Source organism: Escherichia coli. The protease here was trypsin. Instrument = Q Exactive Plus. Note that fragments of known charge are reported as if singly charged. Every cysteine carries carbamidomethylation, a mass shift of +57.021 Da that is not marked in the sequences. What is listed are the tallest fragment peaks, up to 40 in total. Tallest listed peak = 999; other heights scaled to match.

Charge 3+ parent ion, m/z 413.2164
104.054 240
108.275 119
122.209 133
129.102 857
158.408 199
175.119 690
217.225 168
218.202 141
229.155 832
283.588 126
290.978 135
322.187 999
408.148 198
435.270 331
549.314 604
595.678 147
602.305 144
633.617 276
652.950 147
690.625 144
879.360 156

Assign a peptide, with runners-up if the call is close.
- MKLNDSNLFR, probability 98%

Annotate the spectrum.
175.119: y1, 322.187: y2, 435.270: y3, 549.314: y4, 104.054: immonium M

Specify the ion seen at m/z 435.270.
The ion observed at m/z 435.270 is y3. It represents the last 3 residues (LFR), charge 1+.